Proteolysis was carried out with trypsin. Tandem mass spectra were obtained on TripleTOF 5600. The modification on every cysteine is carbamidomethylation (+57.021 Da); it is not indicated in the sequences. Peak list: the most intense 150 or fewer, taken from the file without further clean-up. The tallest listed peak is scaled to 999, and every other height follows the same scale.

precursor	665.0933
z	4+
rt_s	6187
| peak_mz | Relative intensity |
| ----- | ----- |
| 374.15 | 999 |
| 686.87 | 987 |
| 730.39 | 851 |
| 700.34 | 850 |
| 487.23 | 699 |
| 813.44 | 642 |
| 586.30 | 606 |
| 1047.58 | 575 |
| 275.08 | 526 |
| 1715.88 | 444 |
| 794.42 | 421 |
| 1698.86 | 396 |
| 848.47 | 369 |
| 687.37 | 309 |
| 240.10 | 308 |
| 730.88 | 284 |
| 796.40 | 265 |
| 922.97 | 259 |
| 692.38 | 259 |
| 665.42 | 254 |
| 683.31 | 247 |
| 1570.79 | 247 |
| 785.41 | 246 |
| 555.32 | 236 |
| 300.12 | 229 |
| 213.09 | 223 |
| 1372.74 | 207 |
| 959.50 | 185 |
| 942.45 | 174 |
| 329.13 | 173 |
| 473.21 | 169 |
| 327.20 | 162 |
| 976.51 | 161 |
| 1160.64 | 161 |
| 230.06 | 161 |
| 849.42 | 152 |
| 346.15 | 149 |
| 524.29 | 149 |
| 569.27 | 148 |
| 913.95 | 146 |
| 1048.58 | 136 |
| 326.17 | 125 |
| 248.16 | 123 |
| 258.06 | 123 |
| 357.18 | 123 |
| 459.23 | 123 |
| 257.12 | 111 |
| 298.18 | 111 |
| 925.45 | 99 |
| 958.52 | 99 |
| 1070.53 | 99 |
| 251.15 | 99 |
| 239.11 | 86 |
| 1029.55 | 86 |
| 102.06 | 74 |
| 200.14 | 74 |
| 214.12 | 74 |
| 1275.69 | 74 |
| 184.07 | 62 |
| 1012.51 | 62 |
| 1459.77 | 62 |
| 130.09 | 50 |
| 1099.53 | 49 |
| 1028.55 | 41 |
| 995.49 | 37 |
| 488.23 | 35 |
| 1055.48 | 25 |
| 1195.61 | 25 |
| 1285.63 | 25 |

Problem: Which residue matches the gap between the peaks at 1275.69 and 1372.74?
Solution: Measured gap 97.05 versus residue mass 97.05: a match to proline (P).

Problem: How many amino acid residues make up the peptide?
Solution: Residues: 24.

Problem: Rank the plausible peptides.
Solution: CNVLVNIEQQSPDIAQGVHGHLTK - 99%

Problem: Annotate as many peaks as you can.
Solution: [(248.16, "y2"), (555.32, "y5"), (692.38, "y6"), (848.47, "y8"), (1047.58, "y10"), (524.29, "y10++"), (1160.64, "y11"), (1275.69, "y12"), (1372.74, "y13"), (686.87, "y13++"), (1459.77, "y14"), (730.39, "y14++"), (794.42, "y15++"), (1715.88, "y16"), (922.97, "y17++"), (275.08, "b2"), (374.15, "b3"), (487.23, "b4"), (586.30, "b5"), (700.34, "b6"), (813.44, "b7"), (1070.53, "b9"), (1285.63, "b11"), (130.09, "y1-NH3"), (958.52, "y9-H2O"), (959.50, "y9-NH3"), (1029.55, "y10-H2O"), (1570.79, "y15-NH3"), (785.41, "y15-H2O++"), (1698.86, "y16-NH3"), (849.42, "y16-H2O++"), (913.95, "y17-H2O++"), (258.06, "b2-NH3"), (569.27, "b5-NH3"), (683.31, "b6-NH3"), (796.40, "b7-NH3"), (925.45, "b8-NH3"), (346.15, "a3"), (214.12, "internal-NV"), (251.15, "internal-HL"), (257.12, "internal-QQ"), (300.12, "internal-SPD"), (326.17, "internal-PDI"), (327.20, "internal-NVL"), (357.18, "internal-NIE"), (488.23, "b4 isotope"), (687.37, "y13++ isotope"), (1048.58, "y10 isotope")]

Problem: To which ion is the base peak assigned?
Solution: Ion b3 is the peak at m/z 374.15: the first 3 residues (CNV), charge 1+.